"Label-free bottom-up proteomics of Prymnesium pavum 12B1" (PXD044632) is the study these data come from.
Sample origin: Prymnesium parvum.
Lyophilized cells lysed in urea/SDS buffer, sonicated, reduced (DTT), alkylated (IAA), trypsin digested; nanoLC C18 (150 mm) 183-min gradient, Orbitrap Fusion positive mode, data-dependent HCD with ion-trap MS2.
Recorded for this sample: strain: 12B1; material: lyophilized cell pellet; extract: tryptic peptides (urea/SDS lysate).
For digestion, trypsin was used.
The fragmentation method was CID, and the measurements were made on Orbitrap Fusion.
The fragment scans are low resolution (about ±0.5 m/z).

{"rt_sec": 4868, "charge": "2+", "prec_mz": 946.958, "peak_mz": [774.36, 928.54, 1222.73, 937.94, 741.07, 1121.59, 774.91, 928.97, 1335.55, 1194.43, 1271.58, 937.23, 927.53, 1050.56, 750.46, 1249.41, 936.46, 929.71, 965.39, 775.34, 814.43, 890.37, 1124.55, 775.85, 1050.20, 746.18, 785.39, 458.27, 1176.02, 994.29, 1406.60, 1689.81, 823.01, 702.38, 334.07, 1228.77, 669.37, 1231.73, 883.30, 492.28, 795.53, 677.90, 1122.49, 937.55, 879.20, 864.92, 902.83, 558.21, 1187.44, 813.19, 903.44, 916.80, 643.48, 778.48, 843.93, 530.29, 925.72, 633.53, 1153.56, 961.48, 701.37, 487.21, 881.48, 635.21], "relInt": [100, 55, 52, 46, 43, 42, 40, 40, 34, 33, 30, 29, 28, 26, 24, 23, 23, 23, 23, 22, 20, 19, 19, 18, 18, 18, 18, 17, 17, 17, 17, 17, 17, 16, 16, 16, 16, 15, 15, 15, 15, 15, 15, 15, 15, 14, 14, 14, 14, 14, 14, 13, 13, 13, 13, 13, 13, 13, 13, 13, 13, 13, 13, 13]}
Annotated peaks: 750.46 y6; 936.46 y8 +GE; 1050.56 y9 +N; 1121.59 y10 +A; 1222.73 y11 +T; 1335.55 y12 +L; 1406.60 y13 +A; 785.39 y14^2 +Y; 643.48 a6; 937.94 p-18^2; 1122.49 y10 iso1
Call: LPIYALTANGEDATC[Carbamidomethyl]QR
Est. probability: 99%
Chemical formula: C80H129N23O28S; Calculated monoisotopic mass: 1891.9098 Da; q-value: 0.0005; From protein: Histidine kinase (AB1Y20_004526, A0AB34IZC8); Organism: Prymnesium parvum; Measured neutral mass: 1891.901 Da; Stretches of unproven order: L1-I3, G10-E11, D12-R17